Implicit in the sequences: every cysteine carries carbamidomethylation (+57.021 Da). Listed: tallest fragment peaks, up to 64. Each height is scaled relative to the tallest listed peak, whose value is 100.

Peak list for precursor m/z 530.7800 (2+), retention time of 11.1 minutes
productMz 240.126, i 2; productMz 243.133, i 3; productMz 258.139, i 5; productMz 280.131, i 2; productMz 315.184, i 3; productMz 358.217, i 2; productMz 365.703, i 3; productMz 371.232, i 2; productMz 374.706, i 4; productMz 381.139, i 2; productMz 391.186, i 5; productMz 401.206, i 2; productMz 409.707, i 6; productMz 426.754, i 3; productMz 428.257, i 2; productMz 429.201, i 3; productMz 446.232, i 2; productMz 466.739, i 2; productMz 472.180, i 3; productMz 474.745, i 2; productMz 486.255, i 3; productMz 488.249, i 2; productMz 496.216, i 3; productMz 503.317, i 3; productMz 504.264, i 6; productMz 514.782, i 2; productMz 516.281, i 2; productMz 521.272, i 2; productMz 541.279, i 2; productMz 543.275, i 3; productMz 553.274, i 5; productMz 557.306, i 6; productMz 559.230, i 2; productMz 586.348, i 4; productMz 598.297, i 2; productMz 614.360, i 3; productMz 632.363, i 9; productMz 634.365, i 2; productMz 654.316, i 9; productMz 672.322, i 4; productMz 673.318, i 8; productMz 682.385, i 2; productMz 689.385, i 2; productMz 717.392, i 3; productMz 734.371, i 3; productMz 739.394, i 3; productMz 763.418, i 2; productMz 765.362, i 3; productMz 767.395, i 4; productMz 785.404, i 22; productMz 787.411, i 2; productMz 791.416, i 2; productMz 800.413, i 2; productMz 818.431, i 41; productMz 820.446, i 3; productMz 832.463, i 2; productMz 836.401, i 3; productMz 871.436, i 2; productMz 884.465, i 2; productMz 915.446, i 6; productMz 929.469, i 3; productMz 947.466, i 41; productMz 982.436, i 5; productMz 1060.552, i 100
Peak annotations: {"y(3)+": 391.186, "y(4)+": 504.264, "y(5)+": 632.363, "y(7)+": 818.431, "y(8)+": 947.466, "b(2)+": 243.133, "b(4)+": 429.201, "b(7)+": 785.404, "y(4)-H2O+": 486.255, "y(5)-H2O+": 614.360, "y(7)-H2O+": 800.413, "y(7)-NH3++": 401.206, "y(8)-H2O+": 929.469, "b(7)-H2O+": 767.395, "precursor+": 1060.552, "int EKI": 371.232}
Possible sequences:
  IEGEKIDEK	firm
Modifications: none | Elemental formula: C45H77N11O18 | Calculated mass: 1059.5448 Da | Precursor error: +0.6 ppm | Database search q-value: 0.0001 | From protein: Penicillin-binding protein 2 (BKM63_08270, A0A1J7CMP1) | Location: 471-479 | Taxon: Flavobacterium johnsoniae

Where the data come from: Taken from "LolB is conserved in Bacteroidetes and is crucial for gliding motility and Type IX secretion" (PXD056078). Organism: Flavobacterium johnsoniae. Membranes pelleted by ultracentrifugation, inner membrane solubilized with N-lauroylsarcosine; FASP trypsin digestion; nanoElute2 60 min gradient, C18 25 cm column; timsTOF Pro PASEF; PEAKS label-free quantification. Proteolysis: trypsin. Spectra from timsTOF Pro.